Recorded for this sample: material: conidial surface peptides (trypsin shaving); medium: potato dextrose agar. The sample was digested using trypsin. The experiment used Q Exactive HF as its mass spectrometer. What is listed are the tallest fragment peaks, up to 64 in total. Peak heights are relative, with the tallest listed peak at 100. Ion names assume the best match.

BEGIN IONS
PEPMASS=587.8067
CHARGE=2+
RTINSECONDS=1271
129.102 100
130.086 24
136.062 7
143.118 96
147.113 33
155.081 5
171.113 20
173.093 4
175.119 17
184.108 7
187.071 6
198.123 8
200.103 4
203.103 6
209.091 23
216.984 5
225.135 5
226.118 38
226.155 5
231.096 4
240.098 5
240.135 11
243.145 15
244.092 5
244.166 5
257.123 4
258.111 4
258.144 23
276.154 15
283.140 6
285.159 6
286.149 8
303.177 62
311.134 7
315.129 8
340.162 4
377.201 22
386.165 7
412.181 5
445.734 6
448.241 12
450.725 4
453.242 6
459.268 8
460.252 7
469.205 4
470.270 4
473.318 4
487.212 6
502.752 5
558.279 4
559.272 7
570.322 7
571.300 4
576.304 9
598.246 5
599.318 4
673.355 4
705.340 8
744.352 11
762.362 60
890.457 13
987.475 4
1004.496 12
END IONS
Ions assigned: 147.113 (y1 +K); 276.154 (y2 +E); 377.201 (y3 +T); 448.241 (y4 +A); 576.304 (y5 +Q); 705.340 (y6 +E); 762.362 (y7 +G); 890.457 (y8 +K); 445.734 (y8²⁺); 1004.496 (y9 +N); 502.752 (y9²⁺); 171.113 (b2 +GI); 285.159 (b3 +N); 470.270 (b5 +KG); 599.318 (b6 +E); 129.102 (y1-H2O); 130.086 (y1-NH3); 258.144 (y2-H2O); 558.279 (y5-H2O); 559.272 (y5-NH3); 744.352 (y7-H2O); 987.475 (y9-NH3); 453.242 (b5-NH3); 143.118 (a2); 155.081 (int AT-H2O); 173.093 (int AT); 187.071 (int GE); 200.103 (int QA); 203.103 (int TE-CO); 231.096 (int TE); 243.145 (int NK); 315.129 (int GEQ); 386.165 (int GEQA)
Leading candidate: GINKGEQATEK
Estimated confidence: confident
Mods: none | Elemental formula: C48H83N15O19 | Monoisotopic mass: 1173.5990 Da | Error: -0.1 ppm | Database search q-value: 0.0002 | Stretches of unproven order: G1-I2